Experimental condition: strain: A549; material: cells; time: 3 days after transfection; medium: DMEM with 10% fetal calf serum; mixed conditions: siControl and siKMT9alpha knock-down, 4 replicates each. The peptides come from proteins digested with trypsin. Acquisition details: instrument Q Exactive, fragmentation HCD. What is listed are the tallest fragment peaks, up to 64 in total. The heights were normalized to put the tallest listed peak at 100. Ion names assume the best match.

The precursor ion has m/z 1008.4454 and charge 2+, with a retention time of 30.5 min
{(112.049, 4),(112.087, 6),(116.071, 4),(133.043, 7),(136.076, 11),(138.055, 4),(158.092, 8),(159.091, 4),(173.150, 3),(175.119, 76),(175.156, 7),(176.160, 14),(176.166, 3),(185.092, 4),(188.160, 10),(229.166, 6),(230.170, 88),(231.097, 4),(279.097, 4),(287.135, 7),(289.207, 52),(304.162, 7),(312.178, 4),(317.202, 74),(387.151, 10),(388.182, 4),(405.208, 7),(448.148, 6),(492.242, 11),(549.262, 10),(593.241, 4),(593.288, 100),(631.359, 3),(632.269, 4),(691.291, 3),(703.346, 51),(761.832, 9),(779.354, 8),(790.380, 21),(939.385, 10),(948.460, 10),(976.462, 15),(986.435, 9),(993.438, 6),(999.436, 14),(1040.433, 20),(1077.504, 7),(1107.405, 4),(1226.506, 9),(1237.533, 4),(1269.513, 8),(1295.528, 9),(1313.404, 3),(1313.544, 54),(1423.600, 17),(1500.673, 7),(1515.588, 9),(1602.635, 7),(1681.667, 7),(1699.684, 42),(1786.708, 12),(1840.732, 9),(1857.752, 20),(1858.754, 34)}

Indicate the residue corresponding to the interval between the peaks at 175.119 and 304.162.
For a gap of 129.043, the match is glutamate (E), with residue mass 129.043.

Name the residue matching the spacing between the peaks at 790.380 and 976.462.
Taking the difference yields 186.082, in agreement with tryptophan (W), residue mass 186.079.

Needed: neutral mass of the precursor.
2014.876 Da, obtained as 2 × (m/z − 1.00728).

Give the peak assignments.
immonium R-NH3 (112.09), immonium C(cam) (133.04), y1-NH3 (158.09), immonium W (159.09), y1 (175.12), PS internal (185.09), tag ion (230.17), TE internal (231.10), y2-NH3 (287.14), a1 (289.21), y2 (304.16), b1 (317.20), PSSD internal (387.15), y3-NH3 (388.18), y3 (405.21), TC(+57.02)AD internal (448.15), y4 (492.24), y5 (593.29), y6-NH3 (691.29), b5 (703.35), y7 (779.35), b6 (790.38), y8 (939.39), a7 (948.46), b7 (976.46), prec-H2O 2+ (999.44), y9 (1040.43), b8 (1077.50), y10 (1226.51), b9 (1237.53), y11-H2O (1295.53), y11 (1313.54), b11 (1423.60), y13 (1515.59), y14 (1602.64), y15-H2O (1681.67), y15 (1699.68)

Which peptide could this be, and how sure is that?
#1 (+229.16)-SPSSDSWTC(+57.02)ADTSTER | 99%

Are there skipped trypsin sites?
Count: 0.